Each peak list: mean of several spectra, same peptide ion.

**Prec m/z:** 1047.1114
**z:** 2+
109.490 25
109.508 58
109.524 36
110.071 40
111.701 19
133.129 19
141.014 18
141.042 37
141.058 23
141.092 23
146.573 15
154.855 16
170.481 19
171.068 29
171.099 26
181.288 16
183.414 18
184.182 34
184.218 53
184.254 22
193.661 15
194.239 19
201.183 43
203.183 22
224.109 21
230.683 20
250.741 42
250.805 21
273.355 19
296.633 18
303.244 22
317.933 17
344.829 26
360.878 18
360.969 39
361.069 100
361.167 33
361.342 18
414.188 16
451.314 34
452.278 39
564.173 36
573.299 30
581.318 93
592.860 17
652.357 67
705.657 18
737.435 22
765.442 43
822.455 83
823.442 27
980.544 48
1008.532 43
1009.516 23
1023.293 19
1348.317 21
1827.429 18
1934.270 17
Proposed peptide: [iTRAQ8plex]-FEALGWHVIWVK[iTRAQ8plex]
Assignment confidence: 0.99
Elemental formula: C89[13C]14H153N23[15N]2O21
Explained intensity: 31%
What each peak is:
b2: 581.318
b5: 822.455
b3: 652.357
a6: 980.544
b4: 765.442
b6: 1008.532
imm. H: 110.071
b1: 452.278
y1: 451.314
b7++: 573.299
a4: 737.435

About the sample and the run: In terms of species, the sample is from Arabidopsis thaliana. The data were collected using HCD fragmentation.